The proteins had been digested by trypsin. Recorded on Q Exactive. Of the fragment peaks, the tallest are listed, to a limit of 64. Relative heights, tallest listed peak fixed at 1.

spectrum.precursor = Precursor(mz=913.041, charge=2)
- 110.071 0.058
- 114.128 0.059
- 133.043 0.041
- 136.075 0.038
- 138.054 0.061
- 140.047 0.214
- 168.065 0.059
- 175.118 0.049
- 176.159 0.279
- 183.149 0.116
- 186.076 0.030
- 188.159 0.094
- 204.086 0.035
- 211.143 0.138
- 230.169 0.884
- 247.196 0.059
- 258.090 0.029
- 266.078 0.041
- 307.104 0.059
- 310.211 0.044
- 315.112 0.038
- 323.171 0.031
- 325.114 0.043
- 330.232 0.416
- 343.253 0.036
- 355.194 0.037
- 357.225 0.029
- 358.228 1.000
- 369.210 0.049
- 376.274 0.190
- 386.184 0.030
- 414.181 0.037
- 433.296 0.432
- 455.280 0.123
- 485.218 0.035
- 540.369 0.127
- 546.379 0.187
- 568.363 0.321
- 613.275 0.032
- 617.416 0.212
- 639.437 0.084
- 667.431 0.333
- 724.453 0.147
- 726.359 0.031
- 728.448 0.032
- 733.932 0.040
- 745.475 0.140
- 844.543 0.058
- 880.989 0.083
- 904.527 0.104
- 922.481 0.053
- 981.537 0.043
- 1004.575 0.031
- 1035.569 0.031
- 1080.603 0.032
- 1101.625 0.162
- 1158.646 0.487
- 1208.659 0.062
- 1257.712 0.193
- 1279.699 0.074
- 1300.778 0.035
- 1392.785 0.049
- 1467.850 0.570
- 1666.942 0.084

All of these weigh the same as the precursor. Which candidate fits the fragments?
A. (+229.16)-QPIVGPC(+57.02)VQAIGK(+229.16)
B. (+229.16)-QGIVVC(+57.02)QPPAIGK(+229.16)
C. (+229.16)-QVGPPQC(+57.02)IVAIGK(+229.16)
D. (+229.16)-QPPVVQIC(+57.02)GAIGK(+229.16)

The peptide is (+229.16)-QPIVGPC(+57.02)VQAIGK(+229.16) (A). The b and y ion matches total 21 for A, 9 for B, 9 for C and 10 for D.

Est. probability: 99%
Peak annotations:
358.228	b1
230.169	cleaved tag
1467.850	y12
1158.646	y9
433.296	y2
330.232	a1
667.431	b4
568.363	b3
617.416	y4
1257.712	y10
376.274	y1
546.379	y3
1101.625	y8
724.453	b5
745.475	y5
211.143	int(PI)
540.369	a3
455.280	b2
183.149	int(PI-CO)
904.527	parent-NH3 2+
639.437	a4
1279.699	b10
1208.659	b9
844.543	y6
1392.785	b11
310.211	int(PIV)
981.537	b7
133.043	imm C(cam)
315.112	int(GPC(+57.02))
414.181	int(VGPC(+57.02))
485.218	int(PC(+57.02)VQ)
728.448	y5-NH3
1080.603	b8
1004.575	y7
258.090	int(PC(+57.02))